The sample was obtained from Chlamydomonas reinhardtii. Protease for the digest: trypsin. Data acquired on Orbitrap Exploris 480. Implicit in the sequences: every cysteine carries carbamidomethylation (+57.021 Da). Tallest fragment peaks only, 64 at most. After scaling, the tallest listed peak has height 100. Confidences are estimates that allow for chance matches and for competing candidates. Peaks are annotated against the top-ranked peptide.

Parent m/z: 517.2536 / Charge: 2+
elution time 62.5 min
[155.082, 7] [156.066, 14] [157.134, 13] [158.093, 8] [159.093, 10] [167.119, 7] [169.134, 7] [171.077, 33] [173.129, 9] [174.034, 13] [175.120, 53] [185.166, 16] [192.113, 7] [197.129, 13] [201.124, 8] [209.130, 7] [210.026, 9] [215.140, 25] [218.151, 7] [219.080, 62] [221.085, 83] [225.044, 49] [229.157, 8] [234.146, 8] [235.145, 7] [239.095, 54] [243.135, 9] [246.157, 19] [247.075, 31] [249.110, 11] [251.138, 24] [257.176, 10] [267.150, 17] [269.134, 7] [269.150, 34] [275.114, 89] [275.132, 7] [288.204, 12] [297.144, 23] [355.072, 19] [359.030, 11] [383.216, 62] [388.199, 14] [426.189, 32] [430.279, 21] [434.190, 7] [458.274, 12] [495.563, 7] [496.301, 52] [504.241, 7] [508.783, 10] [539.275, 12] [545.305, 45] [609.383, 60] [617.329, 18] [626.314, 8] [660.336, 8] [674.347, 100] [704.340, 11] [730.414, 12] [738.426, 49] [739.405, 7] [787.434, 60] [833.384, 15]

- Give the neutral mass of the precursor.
  That works out to 1032.493 Da: (m/z − 1.00728) × 2.

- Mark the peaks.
    158.093 y1-NH3
  175.120 y1
  219.080 a2
  246.157 y2
  247.075 b2
  430.279 y4
  545.305 y5
  674.347 y6
  787.434 y7

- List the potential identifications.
  DMIEDLAAR, 99%

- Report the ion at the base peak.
  m/z 674.347 is due to y6, that is, the last 6 residues (EDLAAR), charge 1+.